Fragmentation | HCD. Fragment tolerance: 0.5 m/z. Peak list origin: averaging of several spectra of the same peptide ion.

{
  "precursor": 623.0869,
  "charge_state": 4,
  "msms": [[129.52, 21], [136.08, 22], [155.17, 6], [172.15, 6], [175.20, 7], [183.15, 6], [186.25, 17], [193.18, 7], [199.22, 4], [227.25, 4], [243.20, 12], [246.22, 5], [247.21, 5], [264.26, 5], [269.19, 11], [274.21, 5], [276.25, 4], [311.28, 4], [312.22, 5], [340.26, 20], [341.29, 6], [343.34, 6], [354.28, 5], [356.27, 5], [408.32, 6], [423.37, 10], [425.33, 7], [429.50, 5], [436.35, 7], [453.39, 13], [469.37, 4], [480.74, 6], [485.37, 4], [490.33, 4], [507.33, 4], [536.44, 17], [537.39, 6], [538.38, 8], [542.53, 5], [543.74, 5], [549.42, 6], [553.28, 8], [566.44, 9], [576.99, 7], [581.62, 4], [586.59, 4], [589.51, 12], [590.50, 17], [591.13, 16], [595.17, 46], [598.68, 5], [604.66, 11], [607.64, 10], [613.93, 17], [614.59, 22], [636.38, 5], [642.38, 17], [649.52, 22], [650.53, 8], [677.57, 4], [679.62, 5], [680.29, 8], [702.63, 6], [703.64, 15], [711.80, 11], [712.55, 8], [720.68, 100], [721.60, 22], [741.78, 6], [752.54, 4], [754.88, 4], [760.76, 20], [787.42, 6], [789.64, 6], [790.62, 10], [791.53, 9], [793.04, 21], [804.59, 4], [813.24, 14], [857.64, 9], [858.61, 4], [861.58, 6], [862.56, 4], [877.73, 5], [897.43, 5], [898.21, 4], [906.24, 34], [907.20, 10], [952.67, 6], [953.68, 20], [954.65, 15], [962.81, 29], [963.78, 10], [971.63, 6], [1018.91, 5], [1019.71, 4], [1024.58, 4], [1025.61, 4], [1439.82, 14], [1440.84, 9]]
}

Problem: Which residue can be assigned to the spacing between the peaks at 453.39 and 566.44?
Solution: Observed difference: 113.05. Matching residue: leucine or isoleucine (L/I). Residue mass: 113.08.

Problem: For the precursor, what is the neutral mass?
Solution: A neutral mass of 2488.318 Da follows from (m/z − 1.00728) × 4.

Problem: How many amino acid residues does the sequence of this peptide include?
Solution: 23 residues in total.

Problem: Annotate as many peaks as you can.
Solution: 175.20 [y1 +R]; 276.25 [y2 +T]; 423.37 [y3 +F]; 536.44 [y4 +I]; 649.52 [y5 +I]; 857.64 [y7 +HA]; 429.50 [y7(2+)]; 971.63 [y8 +N]; 607.64 [y10(2+) +NQ]; 1439.82 [y12 +PE]; 813.24 [y14(2+) +GK]; 877.73 [y15(2+) +E]; 906.24 [y16(2+) +G]; 604.66 [y16(3+)]; 962.81 [y17(2+) +L]; 642.38 [y17(3+)]; 760.76 [y21(3+)]; 793.04 [y22(3+) +P]; 453.39 [b5]; 566.44 [b6 +I]; 679.62 [b7 +L]; 591.13 [b17(3+)]; 614.59 [b18(3+) +A]; 436.35 [b5-17]; 549.42 [b6-17]; 354.28 [a4]; 425.33 [a5]; 703.64 [y19(3+) or y6-17]; 720.68 [y12(2+) or y6]; 953.68 [y8-18 or y17-18(2+)]; 537.39 [y4 M+1]; 650.53 [y5 M+1]; 858.61 [y7 M+1]; 1440.84 [y12 M+1]

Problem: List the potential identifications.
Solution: LPGNAILGEGKPENQNHAIIFTR (99%)

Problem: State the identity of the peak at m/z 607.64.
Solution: m/z 607.64 corresponds to y10(2+), i.e. the last 10 residues (NQNHAIIFTR), charge 2+.

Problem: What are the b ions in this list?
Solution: b5, b6, b7, b17 and b18.

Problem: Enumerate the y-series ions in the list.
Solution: y1, y2, y3, y4, y5, y7, y8, y10, y12, y14, y15, y16, y17, y21 and y22.